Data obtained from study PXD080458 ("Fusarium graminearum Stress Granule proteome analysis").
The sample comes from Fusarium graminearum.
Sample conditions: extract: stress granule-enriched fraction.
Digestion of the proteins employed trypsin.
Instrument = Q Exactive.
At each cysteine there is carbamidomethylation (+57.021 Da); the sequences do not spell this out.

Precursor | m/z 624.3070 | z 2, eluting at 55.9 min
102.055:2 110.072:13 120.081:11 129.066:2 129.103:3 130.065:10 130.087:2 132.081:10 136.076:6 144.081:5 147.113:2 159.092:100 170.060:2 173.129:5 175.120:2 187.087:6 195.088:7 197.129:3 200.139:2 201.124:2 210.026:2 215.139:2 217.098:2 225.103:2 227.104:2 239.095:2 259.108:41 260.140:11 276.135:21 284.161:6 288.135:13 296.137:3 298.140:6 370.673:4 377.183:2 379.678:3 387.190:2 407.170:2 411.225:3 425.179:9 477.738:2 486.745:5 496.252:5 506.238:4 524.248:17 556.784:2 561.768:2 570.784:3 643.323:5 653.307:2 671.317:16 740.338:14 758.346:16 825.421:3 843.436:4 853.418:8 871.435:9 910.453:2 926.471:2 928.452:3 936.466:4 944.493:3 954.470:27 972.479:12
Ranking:
* HGTEVFSLTWA, 0.99
Modified residues: none | Chemical formula: C58H82N14O17 | Calculated monoisotopic mass: 1246.5982 Da | Mass error: +1.0 ppm | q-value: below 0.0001 | Residues the ladder does not order: H1-G2, W10-A11
Labelled peaks: 159.092 immonium W, 954.470 b(9)-H2O, 276.135 y(2), 524.248 b(5), 671.317 b(6), 758.346 b(7), 740.338 b(7)-H2O, 110.072 immonium H, 288.135 int TW, 972.479 b(9), 120.081 immonium F, 260.140 int TW-CO, 871.435 b(8), 425.179 b(4), 853.418 b(8)-H2O, 195.088 b(2), 496.252 a(5), 643.323 a(6), 173.129 int SL-CO, 486.745 b(9) 2+, 843.436 a(8), 370.673 b(7)-H2O 2+, 506.238 b(5)-H2O, 379.678 b(7) 2+, 197.129 int LT-H2O, 570.784 b(10)-H2O 2+, 296.137 b(3), 377.183 y(3), 201.124 int SL, 102.055 immonium E, 477.738 b(9)-H2O 2+, 407.170 b(4)-H2O, 653.307 b(6)-H2O, 387.190 int GTEV, 215.139 int LT